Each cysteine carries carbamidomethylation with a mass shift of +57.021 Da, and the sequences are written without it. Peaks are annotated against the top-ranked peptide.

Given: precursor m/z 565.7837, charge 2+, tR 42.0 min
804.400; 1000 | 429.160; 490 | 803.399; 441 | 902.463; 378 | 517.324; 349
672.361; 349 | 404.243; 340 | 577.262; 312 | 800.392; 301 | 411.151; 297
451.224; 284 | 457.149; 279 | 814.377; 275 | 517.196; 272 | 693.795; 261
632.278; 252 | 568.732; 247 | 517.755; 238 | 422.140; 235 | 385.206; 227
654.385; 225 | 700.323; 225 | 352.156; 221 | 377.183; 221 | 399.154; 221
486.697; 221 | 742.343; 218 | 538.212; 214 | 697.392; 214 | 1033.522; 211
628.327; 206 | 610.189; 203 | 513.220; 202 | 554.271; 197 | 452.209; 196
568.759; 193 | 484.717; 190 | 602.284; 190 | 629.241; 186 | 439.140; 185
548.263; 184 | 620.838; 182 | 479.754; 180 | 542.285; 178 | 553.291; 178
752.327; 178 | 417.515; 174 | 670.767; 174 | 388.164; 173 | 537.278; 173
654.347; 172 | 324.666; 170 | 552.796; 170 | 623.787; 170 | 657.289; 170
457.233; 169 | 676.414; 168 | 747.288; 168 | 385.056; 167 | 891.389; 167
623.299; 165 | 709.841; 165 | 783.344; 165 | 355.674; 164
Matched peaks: 404.243 y4, 672.361 y7, 803.399 y8, 902.463 y9, 1033.522 y10, 654.347 y7-H2O
Ranked matches: {"PMVMGPNTVGK": 0.85}
Calculated mass: 1129.5624 Da
Bond coverage: 5 of 10
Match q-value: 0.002
Neutral mass: 1129.553 Da
Peptide ends: one end was not made by the enzyme
Order taken from the database: G5-N7, T8-K11

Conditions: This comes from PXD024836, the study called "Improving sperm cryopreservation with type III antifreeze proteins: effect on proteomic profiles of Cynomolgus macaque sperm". Experimental condition: organism: Macaca fascicularis; material: sperm. Enzyme used for proteolysis: trypsin. Run on timsTOF Pro.